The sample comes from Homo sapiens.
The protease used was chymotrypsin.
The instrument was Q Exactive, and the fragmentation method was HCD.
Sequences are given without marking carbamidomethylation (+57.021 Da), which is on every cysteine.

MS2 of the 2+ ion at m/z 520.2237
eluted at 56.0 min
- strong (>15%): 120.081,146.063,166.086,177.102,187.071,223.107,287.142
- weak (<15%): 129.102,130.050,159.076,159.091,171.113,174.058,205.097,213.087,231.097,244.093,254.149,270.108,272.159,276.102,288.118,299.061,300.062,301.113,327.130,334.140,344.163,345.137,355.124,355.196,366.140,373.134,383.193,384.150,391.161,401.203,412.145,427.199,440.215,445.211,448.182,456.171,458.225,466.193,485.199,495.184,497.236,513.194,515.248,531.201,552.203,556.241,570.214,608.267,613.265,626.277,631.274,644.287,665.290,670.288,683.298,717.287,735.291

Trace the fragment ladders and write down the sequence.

Precursor m/z = 520.2237, charge = 2+, neutral mass = 1038.433 Da.

We read the y series from the C-terminus, starting from water plus a proton (19.018):
y1 166.086: +147.068 = F
y2 223.107: +57.021 = G
y(n) 466.193: +243.086 = a mass that would fit D + Q, or E + N, or G + W
Spacing between the final y ion and MH+: 573.25 = a gap (residues unknown)

Beginning at a proton (1.007), read the b ions from the N-terminus:
b1 174.058: +173.051 = M with the terminal +42.01
b2 287.142: +113.084 = L/I
b3 344.163: +57.021 = G
b4 445.211: +101.048 = T
b(n) 631.274: +186.063 = a mass that would fit W, or A + D, or E + G

Joining the ladders at b 445.211 and y 466.193: 129.04 = E
Joining the ladders at b 631.274 and y 466.193: 57.02 = G
Joining the ladders at b 631.274 and y 223.107: 186.07 = a mass that would fit W, or A + D, or E + G

Sequence with mass gaps: [Acetyl]-MLGTEG[186.07 Da]GF. Mass does not tell L from I, so L stands for either.

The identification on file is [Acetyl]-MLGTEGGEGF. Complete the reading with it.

GE weighs 186.064, for the gap of 186.07.
Whole peptide: calculated 1038.433 Da, measured 1038.433.

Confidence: very high, 99%
Fragment ions:
120.081,imm(F)
146.063,a1
159.076,internal GT
166.086,y1
171.113,internal LG
174.058,b1
187.071,internal EG
205.097,y2-H2O
213.087,internal TE-H2O
223.107,y2
231.097,internal TE
244.093,internal EGG
254.149,internal LGT-H2O
270.108,internal GTE-H2O
272.159,internal LGT
287.142,b2
288.118,internal GTE
301.113,internal GGEG
334.140,y3-H2O
344.163,b3
373.134,internal EGGE
391.161,y4-H2O
401.203,internal LGTE
427.199,b4-H2O
445.211,b4
448.182,y5-H2O
466.193,y5
556.241,b5-H2O
613.265,b6-H2O
631.274,b6
670.288,b7-H2O
735.291,y8-H2O